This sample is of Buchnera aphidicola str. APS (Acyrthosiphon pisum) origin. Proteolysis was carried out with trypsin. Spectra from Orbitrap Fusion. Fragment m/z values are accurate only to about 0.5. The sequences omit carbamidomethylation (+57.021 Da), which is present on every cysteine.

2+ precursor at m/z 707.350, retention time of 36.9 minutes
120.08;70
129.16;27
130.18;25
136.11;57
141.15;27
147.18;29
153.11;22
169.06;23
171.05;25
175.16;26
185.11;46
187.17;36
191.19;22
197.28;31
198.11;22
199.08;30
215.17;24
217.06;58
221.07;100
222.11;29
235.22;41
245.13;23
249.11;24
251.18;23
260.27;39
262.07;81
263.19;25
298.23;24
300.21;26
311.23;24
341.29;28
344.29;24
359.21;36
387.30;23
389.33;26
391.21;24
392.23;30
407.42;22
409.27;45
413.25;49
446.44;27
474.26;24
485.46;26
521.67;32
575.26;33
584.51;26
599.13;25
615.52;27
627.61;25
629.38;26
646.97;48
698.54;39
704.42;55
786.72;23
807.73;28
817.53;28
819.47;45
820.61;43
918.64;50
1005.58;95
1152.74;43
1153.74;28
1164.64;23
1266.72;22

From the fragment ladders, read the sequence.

A precursor at m/z 707.350 with charge 2+ means a neutral mass of 1412.685 Da.

Series: y; read from: C-terminus; start: water plus a proton (19.018):
y1 147.18: +128.16 = K/Q
y2 260.27: +113.09 = L/I
y3 359.21: +98.94 = V
y4 446.44: +87.23 = S
y5 575.26: +128.82 = E
y6 704.42: +129.16 = E
y7 817.53: +113.11 = L/I
y8 918.64: +101.11 = T
y9 1005.58: +86.94 = S
y10 1152.74: +147.16 = F
y11 1266.72: +113.98 = N
Between the last y ion and the whole peptide (MH+): 146.97 = possibly F, or M(+15.99)

b series, N-terminal end first, starting from the mass of a proton (1.007):
b2 262.07: +261.06 = a gap that may be C(+57.02) + T, or F + N, or M(+15.99) + N (this step gives no order)
b3 409.27: +147.20 = F

Result: <146.97>NFSTLEESVL(K/Q), incomplete where a mass is shown. Mass does not tell L from I, so L stands for either.

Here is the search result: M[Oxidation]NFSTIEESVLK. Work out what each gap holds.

The gap of 146.97 is M[Oxidation], calculated 147.035.
Peptide mass: 1412.686 Da (calculated).

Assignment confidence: very high
Fragment assignments: 147.18 = y1 +K, 260.27 = y2 +L, 359.21 = y3 +V, 446.44 = y4 +S, 575.26 = y5 +E, 704.42 = y6 +E, 817.53 = y7 +I, 918.64 = y8 +T, 1005.58 = y9 +S, 1152.74 = y10 +F, 1266.72 = y11 +N, 262.07 = b2 +M[Oxidation]N, 409.27 = b3 +F, 129.16 = y1-H2O, 341.29 = y3-H2O, 245.13 = b2-NH3, 391.21 = b3-H2O, 392.23 = b3-NH3, 698.54 = precursor-H2O++, 1153.74 = y10 13C